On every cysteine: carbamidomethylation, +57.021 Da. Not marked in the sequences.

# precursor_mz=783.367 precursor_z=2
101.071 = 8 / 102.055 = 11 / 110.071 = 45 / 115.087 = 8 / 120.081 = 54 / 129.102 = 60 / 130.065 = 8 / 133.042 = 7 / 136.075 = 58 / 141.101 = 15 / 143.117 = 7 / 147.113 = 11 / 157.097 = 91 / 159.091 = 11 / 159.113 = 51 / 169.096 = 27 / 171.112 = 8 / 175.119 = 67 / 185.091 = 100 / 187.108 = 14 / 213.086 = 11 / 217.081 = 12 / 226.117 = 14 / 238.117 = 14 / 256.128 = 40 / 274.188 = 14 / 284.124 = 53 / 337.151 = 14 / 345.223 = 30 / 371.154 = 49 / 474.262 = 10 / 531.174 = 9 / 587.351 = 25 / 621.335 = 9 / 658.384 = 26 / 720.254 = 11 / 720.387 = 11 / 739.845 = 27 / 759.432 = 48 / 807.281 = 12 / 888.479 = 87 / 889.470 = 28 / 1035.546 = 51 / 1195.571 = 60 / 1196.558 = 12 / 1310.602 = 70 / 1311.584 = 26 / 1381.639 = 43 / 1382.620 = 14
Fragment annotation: 102.055 -> Imm-E, 120.081 -> Imm-F, 133.042 -> Imm-C(cam), 141.101 -> PA-CO internal, 143.117 -> AV-CO internal, 157.097 -> a2, 169.096 -> PA internal, 171.112 -> AV internal, 175.119 -> y1, 185.091 -> b2, 238.117 -> b3-H2O, 256.128 -> b3, 274.188 -> y2, 284.124 -> PAD internal, 345.223 -> y3, 371.154 -> b4, 474.262 -> y4, 587.351 -> y5, 658.384 -> y6, 739.845 -> y13++, 759.432 -> y7, 888.479 -> y8, 1035.546 -> y9, 1195.571 -> y10, 1310.602 -> y11, 1381.639 -> y12
Best candidate: SPADCFETALEAVR (0.99)
Formula: C66H104N18O24S | Matched intensity: 69% | Bonds covered: 13 of 13 | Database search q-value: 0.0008 | Precursor neutral mass: 1564.719 Da

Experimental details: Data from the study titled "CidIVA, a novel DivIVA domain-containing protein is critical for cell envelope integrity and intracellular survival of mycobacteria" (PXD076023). Sample details: organism: Mycobacterium smegmatis; material: cell lysate immunoprecipitate; treatment: anti-FLAG pull-down; time: 12 h growth. Enzyme used for proteolysis: trypsin. Spectra were acquired by HCD fragmentation; the instrument was orbitrap.